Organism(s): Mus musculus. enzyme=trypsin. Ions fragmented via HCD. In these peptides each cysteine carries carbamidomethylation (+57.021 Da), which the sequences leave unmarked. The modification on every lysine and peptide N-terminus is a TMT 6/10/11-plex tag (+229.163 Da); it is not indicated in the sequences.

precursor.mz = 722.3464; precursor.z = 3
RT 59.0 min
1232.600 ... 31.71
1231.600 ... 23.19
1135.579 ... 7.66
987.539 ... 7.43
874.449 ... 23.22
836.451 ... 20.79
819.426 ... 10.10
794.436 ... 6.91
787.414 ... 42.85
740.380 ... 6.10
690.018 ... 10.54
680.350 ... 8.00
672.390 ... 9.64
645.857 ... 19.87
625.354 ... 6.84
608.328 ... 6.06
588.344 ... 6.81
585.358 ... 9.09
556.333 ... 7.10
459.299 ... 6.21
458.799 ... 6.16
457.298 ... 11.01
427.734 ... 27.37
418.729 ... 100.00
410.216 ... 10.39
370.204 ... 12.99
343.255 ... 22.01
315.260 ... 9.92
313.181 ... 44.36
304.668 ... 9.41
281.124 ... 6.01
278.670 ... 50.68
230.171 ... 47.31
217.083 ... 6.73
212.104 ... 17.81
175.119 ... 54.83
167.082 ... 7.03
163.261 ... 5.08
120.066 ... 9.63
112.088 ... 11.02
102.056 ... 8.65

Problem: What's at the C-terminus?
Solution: R = arginine.

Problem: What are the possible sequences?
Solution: LNQSDSIEDPNS[+79.9663]PAGRR
Estimated confidence: very strong, 99%
Other contenders: nothing close

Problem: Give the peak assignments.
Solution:
102.056: imm. E
112.088: imm. R-NH3
175.119: y1
212.104: PN internal
230.171: tag ion
278.670: y5++
313.181: y6-H3PO4++
315.260: a1
343.255: b1
370.204: y7-H3PO4++
418.729: y8-H3PO4++
457.298: b2
556.333: y5
585.358: b3
625.354: y6-H3PO4
672.390: b4
787.414: b5
836.451: y8-H3PO4
874.449: b6
987.539: b7
1231.600: b9
1232.600: b9 13C